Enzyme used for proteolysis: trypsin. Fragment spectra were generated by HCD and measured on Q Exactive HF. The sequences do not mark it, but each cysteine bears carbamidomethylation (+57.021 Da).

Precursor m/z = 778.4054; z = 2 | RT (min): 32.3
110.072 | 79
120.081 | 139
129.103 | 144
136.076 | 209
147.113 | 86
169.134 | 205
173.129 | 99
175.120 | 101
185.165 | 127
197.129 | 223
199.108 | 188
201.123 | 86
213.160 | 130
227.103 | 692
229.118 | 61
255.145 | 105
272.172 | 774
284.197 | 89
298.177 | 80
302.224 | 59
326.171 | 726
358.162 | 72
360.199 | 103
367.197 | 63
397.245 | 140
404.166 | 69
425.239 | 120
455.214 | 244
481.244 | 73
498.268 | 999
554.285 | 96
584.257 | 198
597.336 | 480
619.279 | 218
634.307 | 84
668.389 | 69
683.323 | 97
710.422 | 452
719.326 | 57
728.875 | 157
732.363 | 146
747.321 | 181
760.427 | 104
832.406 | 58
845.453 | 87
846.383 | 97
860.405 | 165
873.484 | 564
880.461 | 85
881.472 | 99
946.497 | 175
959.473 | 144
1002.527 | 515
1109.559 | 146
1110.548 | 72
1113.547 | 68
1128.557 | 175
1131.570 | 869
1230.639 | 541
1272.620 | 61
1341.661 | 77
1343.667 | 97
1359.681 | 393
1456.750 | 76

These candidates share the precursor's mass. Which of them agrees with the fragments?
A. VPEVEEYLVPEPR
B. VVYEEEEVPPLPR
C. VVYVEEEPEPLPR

Chosen: A (VPEVEEYLVPEPR).

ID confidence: 99%
Fragment assignments: {"y4+": 498.268, "y9+": 1131.570, "y2+": 272.172, "b3+": 326.171, "int PE": 227.103, "y7+": 873.484, "y10+": 1230.639, "y8+": 1002.527, "y5+": 597.336, "y6+": 710.422, "y11+": 1359.681, "int PEVE": 455.214, "b2+": 197.129, "imm(Y)": 136.076, "a2+": 169.134, "int PEVEE": 584.257, "int PE-CO": 199.108, "int PEVEEY": 747.321, "y12++": 728.875, "b8+": 959.473, "a4+": 397.245, "int LV": 213.160, "int LV-CO": 185.165, "b4+": 425.239, "y2-NH3+": 255.145, "y1+": 175.120, "b7+": 846.383, "b6+": 683.323, "b5+": 554.285, "int EV-CO": 201.123, "a3+": 298.177, "y11-H2O+": 1341.661, "y4-NH3+": 481.244, "int EVE": 358.162, "int EV": 229.118}